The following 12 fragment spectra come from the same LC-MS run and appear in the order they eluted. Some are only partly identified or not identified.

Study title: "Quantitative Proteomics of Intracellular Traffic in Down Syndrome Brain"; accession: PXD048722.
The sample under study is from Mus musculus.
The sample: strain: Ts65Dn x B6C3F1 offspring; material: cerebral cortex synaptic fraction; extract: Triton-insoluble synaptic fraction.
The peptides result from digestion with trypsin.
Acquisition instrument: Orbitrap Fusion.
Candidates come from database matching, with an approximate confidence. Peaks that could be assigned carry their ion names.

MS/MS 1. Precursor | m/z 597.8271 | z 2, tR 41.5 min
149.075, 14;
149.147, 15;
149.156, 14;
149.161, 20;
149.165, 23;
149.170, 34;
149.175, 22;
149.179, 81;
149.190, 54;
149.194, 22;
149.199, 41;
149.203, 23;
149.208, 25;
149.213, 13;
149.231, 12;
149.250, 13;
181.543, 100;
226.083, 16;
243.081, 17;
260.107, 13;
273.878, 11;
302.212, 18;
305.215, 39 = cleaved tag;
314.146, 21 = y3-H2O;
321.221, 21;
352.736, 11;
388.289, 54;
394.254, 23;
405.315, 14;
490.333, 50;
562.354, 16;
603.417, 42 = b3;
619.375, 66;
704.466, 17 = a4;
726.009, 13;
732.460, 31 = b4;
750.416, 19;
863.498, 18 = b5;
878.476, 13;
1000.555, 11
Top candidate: IGK[TMTpro]EMQNA
Match confidence: low

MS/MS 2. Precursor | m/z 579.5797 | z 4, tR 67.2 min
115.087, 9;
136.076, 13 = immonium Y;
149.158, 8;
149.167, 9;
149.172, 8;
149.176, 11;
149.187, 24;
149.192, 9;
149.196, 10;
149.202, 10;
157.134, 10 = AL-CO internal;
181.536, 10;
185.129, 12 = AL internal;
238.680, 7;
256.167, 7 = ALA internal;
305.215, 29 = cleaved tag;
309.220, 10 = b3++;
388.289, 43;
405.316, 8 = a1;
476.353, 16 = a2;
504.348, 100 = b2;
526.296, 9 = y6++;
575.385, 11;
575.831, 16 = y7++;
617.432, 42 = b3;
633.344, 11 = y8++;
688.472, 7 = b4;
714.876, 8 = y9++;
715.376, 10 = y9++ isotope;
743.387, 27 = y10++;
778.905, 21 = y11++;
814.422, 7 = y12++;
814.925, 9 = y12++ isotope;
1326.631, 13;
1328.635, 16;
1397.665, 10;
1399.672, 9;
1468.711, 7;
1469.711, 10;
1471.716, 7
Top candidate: K[TMTpro]ALAAAGYDVEK[TMTpro]NNSR
Match confidence: high
PTMs: a TMTpro tag on K1 and a TMTpro tag on K12; Order not fixed by the main ion series: K1-A2, E11-R16

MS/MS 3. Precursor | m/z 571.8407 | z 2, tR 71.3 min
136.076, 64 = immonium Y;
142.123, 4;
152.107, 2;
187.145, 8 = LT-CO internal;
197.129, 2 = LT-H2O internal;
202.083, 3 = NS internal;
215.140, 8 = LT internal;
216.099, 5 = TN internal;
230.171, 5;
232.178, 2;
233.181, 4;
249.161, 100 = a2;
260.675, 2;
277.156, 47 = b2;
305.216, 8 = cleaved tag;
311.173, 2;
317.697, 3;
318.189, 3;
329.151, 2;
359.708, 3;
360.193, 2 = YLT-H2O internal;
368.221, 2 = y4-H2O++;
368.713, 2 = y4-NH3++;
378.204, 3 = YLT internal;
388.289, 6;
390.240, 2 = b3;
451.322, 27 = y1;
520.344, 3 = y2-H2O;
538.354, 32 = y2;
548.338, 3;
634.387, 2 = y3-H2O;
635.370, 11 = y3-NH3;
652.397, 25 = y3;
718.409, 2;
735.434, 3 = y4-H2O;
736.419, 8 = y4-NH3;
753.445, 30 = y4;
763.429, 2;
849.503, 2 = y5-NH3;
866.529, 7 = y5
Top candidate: LYLTNSK[TMTpro]
Match confidence: high
PTMs: a TMTpro tag on K7; Order not fixed by the main ion series: L1-Y2

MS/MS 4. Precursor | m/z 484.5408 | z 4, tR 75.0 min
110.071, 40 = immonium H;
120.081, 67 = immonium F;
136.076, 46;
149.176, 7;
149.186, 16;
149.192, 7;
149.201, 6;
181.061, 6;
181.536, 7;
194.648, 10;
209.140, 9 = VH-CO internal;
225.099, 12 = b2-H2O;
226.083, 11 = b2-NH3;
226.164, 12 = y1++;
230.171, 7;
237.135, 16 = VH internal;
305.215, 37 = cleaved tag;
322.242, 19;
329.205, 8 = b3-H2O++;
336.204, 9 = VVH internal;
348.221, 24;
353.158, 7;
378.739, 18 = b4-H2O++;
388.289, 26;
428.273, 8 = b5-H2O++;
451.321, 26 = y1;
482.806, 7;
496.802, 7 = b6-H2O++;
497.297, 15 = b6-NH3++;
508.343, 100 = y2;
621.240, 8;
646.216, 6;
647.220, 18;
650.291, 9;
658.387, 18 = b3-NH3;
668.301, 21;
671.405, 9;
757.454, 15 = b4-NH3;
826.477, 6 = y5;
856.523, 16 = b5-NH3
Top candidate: QNK[TMTpro]VVHVNGFGK[TMTpro]
Match confidence: medium

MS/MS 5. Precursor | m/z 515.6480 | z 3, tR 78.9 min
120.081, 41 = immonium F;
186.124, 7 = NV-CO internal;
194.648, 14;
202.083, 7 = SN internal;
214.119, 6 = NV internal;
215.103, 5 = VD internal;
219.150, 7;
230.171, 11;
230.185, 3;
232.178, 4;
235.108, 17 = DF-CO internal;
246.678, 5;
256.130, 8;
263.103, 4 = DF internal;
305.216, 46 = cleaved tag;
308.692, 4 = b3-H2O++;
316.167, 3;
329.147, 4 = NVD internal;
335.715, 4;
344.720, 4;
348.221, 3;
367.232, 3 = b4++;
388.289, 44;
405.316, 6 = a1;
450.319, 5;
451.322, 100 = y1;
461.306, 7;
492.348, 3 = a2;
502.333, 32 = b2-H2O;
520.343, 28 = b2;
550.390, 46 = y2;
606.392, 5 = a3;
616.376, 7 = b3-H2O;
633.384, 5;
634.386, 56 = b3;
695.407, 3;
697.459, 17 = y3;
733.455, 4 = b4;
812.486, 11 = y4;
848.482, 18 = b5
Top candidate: K[TMTpro]SNVDFVK[TMTpro]
Match confidence: fairly high
PTMs: a TMTpro tag on K1 and a TMTpro tag on K8; Order not fixed by the main ion series: K1-S2

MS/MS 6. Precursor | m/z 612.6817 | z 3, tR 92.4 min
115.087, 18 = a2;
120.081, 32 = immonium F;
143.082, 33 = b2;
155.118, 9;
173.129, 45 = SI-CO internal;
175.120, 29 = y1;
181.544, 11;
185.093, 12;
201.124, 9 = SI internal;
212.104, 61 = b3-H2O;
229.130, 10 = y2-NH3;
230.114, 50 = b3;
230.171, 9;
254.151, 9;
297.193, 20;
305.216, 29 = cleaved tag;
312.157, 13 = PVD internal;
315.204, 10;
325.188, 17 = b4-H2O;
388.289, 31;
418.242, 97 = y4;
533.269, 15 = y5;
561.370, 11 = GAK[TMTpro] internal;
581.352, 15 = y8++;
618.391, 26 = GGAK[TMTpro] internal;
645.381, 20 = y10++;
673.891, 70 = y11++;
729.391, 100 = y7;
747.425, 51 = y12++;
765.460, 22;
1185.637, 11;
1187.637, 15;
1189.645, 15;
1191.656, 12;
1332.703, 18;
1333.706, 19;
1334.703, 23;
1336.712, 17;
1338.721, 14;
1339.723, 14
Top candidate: AASIFGGAK[TMTpro]PVDTAAR
Match confidence: high
PTMs: a TMTpro tag on K9; Order not fixed by the main ion series: G7-A8, P10-V11, T13-A15

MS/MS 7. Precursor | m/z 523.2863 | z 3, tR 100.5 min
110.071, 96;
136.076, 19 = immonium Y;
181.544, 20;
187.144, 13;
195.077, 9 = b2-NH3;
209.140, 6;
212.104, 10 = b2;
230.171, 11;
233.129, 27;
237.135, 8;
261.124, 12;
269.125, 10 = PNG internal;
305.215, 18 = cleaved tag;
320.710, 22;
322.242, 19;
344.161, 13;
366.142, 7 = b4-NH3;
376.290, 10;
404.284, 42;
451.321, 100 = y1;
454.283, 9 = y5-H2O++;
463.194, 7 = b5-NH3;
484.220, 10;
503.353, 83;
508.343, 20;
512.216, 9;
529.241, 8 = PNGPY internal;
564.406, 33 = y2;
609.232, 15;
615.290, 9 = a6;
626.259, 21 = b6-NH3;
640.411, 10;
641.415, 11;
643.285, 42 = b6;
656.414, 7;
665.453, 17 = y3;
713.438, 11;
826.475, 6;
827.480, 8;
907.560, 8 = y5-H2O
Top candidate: NPNGPYPYTLK[TMTpro]
Match confidence: high
PTMs: a TMTpro tag on K11; Order not fixed by the main ion series: N1-P2, N3-Y6, P7-Y8

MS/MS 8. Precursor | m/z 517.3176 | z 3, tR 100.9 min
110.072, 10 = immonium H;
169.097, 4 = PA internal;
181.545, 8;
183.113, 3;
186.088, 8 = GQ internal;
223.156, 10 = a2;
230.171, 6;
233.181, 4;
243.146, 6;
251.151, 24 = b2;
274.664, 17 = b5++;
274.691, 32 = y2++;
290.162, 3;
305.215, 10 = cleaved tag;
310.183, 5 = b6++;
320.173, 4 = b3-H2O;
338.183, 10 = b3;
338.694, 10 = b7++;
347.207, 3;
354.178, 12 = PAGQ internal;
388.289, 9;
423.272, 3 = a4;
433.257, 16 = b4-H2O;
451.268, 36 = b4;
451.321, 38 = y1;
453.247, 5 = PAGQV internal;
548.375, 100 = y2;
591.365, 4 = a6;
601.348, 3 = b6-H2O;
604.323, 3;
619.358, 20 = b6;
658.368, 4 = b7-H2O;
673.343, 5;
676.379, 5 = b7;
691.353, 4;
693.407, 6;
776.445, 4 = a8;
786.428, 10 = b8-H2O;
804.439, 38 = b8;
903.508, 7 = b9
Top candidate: HLSLPAGQVVPK[TMTpro]
Match confidence: high
PTMs: a TMTpro tag on K12; Order not fixed by the main ion series: H1-L2

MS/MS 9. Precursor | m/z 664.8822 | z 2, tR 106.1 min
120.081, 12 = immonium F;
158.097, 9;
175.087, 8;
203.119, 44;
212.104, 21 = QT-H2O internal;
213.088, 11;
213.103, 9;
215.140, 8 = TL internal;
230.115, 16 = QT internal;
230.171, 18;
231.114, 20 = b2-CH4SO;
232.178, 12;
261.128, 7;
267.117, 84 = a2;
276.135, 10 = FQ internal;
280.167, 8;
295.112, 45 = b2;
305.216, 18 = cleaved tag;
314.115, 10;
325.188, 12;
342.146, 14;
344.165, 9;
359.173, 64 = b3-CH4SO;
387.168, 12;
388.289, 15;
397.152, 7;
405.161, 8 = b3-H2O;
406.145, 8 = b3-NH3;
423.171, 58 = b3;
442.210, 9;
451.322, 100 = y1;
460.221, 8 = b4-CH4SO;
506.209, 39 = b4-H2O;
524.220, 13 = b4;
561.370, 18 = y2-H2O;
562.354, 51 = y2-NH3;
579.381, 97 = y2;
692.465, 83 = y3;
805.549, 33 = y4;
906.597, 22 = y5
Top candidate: M[Oxidation]FQTLIQK[TMTpro]
Match confidence: high
PTMs: oxidation on M1 and a TMTpro tag on K8; Order not fixed by the main ion series: M1-F2

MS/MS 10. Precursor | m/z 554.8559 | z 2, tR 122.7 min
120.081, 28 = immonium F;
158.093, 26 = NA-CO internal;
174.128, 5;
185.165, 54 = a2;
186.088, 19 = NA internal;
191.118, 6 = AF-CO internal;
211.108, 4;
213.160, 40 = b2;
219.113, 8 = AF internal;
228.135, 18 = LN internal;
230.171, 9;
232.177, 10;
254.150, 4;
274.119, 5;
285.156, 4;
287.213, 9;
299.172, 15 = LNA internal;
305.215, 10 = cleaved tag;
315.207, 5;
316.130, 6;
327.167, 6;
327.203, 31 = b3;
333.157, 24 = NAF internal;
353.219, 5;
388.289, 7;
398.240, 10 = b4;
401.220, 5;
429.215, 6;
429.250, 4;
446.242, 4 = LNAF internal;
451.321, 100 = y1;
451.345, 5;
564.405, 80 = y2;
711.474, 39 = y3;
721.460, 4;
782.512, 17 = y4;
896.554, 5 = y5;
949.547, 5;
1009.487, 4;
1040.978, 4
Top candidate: VLNAFLK[TMTpro]
Match confidence: high
PTMs: a TMTpro tag on K7; Order not fixed by the main ion series: V1-L2

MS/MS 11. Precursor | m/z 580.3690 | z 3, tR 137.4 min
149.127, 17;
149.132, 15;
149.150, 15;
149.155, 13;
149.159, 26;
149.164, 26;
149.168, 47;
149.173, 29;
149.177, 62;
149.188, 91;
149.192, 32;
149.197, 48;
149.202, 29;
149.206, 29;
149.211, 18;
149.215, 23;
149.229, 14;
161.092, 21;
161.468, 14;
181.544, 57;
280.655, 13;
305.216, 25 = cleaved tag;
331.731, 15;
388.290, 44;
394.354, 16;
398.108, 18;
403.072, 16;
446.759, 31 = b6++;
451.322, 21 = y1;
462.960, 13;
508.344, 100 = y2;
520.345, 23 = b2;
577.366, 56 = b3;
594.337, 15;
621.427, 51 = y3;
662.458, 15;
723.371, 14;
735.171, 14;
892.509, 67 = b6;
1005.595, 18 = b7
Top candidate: K[TMTpro]SGLSDIILGK[TMTpro]
Match confidence: fairly high
PTMs: a TMTpro tag on K1 and a TMTpro tag on K11; Order not fixed by the main ion series: K1-S2, L4-D6

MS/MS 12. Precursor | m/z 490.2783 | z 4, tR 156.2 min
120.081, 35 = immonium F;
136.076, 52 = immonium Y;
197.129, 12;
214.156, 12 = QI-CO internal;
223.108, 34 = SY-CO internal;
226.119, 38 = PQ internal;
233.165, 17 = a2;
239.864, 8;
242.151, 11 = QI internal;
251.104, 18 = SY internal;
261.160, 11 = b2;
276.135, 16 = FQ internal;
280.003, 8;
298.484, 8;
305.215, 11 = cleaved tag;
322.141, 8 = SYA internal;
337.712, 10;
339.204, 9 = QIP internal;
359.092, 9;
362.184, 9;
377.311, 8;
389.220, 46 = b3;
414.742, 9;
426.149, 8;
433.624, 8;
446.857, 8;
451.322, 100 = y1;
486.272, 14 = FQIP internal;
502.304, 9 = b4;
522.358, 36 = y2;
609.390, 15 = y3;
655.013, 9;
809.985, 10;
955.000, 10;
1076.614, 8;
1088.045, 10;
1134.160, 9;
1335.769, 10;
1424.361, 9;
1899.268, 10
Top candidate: LFQIPQISYASTSAK[TMTpro]
Match confidence: fairly high
PTMs: a TMTpro tag on K15; Order not fixed by the main ion series: L1-F2, P5-T12